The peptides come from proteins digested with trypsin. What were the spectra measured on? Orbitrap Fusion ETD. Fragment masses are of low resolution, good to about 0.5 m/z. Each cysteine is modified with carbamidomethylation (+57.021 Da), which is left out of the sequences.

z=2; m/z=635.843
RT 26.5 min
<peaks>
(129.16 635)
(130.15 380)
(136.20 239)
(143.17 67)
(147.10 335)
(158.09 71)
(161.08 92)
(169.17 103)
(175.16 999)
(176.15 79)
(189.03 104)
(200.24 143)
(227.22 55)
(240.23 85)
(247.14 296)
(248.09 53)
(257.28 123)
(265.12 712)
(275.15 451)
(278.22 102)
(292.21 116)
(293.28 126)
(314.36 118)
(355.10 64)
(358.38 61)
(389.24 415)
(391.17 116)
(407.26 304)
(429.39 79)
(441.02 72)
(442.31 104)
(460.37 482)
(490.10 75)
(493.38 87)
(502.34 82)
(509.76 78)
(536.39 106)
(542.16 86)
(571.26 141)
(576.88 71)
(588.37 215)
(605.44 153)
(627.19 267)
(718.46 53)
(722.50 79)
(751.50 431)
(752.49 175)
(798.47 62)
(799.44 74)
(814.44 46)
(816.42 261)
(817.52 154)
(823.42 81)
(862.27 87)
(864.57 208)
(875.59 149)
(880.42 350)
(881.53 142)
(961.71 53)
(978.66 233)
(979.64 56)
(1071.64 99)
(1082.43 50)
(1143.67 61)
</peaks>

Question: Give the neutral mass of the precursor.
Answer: 1269.671 Da = 2 × (m/z − 1.00728).

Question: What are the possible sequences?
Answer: EYNIYKGQKK
Conf.: 99%

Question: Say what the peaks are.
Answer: 129.16: y1-H2O | 136.20: imm(Y) | 147.10: y1 | 257.28: y2-H2O | 265.12: a2 | 275.15: y2 | 293.28: b2 | 389.24: b3-H2O | 407.26: b3 | 442.31: y4-H2O | 460.37: y4 | 502.34: b4-H2O | 571.26: y9++ or y5-NH3 | 588.37: y5 | 627.19: parent-H2O++ | 751.50: y6 | 752.49: y6 M+1 | 864.57: y7 | 961.71: y8-NH3 | 978.66: y8 | 979.64: y8 M+1